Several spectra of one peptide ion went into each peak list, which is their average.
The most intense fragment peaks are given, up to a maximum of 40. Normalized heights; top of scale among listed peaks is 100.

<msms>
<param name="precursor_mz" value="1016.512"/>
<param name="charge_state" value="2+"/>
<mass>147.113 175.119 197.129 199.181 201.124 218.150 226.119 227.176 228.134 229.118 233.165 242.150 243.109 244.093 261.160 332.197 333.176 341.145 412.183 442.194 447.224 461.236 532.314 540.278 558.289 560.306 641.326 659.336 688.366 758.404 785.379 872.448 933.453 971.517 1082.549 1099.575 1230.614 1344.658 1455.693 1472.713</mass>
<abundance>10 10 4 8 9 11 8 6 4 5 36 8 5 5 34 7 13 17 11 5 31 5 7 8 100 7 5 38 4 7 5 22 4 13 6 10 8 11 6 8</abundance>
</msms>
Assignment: FLADIQNMQVNVTPQDAK (prob. 0.99)
Theoretical neutral mass: 2031.0095 Da; Organism: Escherichia coli; Stretches of unproven order: F1-L2
Identified fragments: 147.113: y1 | 201.124: y2-NH3 | 218.150: y2 | 226.119: int PQ | 228.134: int QV | 229.118: int DI | 233.165: a2 | 242.150: int IQ | 243.109: int QN | 244.093: int QD | 261.160: b2 | 332.197: b3 | 333.176: y3 | 341.145: int PQD | 412.183: int PQDA | 442.194: int TPQD | 447.224: b4 | 461.236: y4 | 532.314: a5 | 540.278: y5-H2O | 558.289: y5 | 560.306: b5 | 641.326: y6-H2O | 659.336: y6 | 688.366: b6 | 758.404: y7 | 785.379: b7-NH3 | 872.448: y8 | 933.453: b8 | 971.517: y9 | 1082.549: y10-NH3 | 1099.575: y10 | 1230.614: y11 | 1344.658: y12 | 1455.693: y13-NH3 | 1472.713: y13

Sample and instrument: The sample was taken from Escherichia coli. For these spectra the fragmentation method was HCD.